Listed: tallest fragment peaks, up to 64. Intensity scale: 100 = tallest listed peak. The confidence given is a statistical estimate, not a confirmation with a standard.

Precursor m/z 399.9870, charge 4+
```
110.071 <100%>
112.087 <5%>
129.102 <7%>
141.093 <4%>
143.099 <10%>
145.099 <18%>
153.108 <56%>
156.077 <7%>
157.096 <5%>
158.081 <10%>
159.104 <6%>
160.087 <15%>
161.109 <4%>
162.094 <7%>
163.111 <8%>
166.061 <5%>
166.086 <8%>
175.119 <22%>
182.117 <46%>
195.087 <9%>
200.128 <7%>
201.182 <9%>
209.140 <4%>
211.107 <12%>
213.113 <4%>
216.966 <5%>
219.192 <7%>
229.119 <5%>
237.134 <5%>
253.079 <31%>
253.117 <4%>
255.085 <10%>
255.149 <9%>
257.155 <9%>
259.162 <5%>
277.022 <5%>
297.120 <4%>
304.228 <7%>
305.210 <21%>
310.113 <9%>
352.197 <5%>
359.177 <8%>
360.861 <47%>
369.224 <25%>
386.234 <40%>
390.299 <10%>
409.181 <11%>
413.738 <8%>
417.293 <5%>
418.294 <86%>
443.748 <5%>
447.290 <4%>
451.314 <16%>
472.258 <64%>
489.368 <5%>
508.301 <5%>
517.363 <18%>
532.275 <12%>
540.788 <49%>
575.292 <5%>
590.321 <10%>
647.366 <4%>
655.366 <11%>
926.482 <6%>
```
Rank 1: (itraq8)-LVHGDVFRPPR [very strong, 99%]
Modifications: an iTRAQ 8-plex tag on the N-terminus | Chemical formula: C66[13C]7H117N22[15N]O17 | Calculated monoisotopic mass: 1595.9203 Da | Precursor error: -0.9 ppm | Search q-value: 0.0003 | Order not shown by the fragments: V6-R8
Ions assigned: 110.071 H immonium | 112.087 R-NH3 immonium | 175.119 y1+ | 195.087 int. HG | 209.140 int. VH-CO | 237.134 int. VH | 305.210 cleaved tag | 310.113 int. HGD | 352.197 y3-NH3+ | 360.861 y9+++ | 369.224 y3+ | 386.234 y6++ | 390.299 a1+ | 409.181 int. VHGD | 413.738 b5++ | 418.294 b1+ | 443.748 y7++ | 472.258 y8++ | 489.368 a2+ | 508.301 y4-NH3+ | 517.363 b2+ | 532.275 y9-NH3++ | 540.788 y9++ | 590.321 y10++ | 655.366 y5-NH3+ | 926.482 y8-NH3+

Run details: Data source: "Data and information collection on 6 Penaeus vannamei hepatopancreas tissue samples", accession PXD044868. Species of origin: Penaeus vannamei. The proteins had been digested by trypsin. Spectra were acquired on Q Exactive HF.